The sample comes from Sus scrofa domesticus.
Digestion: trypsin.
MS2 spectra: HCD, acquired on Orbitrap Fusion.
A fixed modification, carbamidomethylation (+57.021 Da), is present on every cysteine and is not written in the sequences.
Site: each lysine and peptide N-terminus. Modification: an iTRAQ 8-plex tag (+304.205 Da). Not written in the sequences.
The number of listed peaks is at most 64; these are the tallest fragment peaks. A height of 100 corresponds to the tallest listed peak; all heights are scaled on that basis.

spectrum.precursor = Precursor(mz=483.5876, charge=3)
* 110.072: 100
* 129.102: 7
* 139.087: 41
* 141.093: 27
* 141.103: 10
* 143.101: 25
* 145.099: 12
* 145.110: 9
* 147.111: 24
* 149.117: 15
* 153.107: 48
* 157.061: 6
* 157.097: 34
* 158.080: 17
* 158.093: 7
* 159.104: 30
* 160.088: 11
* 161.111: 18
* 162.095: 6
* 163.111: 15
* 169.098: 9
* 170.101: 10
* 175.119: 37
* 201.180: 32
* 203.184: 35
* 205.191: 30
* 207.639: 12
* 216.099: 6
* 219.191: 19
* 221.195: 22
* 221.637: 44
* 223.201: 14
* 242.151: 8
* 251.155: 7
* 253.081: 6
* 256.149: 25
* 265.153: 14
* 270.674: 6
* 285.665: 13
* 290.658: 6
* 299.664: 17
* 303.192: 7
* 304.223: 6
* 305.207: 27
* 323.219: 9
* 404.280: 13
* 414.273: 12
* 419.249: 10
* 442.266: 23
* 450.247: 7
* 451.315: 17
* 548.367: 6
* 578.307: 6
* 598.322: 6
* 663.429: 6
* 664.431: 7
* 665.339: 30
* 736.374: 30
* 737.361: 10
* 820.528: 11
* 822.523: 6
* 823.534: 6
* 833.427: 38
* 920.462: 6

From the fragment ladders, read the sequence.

The neutral mass calculated from the precursor m/z 483.5876 and charge 3+ is 1447.741 Da.

y ladder, read from the C-terminal end, beginning with water plus a proton (19.018):
y1 175.119: +156.101 = R
y3 450.247: +275.128 = a gap that fits F + Q (order open)
y4 578.307: +128.060 = Q
y5 665.339: +87.032 = S
y6 736.374: +71.035 = A
y7 833.427: +97.053 = P
y8 920.462: +87.035 = S
Final y -> MH+: 528.29 = a gap that fits H + S, after taking off the terminal +304.21 (order open)

Result: <gap 528.29>SPASQ<gap 275.128>R, incomplete where a mass is shown.

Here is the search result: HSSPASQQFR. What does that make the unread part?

Gap 528.29 -> [iTRAQ8plex]-HS (528.296)
Gap 275.128 -> QF (275.127)
The peptide's calculated mass is 1447.747 Da.

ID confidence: 99%
Ions assigned:
m/z 175.12: y1
m/z 450.25: y3
m/z 578.31: y4
m/z 665.34: y5
m/z 736.37: y6
m/z 833.43: y7
m/z 920.46: y8
m/z 442.27: b1
m/z 221.64: b1++
m/z 265.15: b2++
m/z 158.09: y1-NH3
m/z 256.15: b2-H2O++
m/z 598.32: b3-H2O
m/z 299.66: b3-H2O++
m/z 414.27: a1
m/z 110.07: imm. H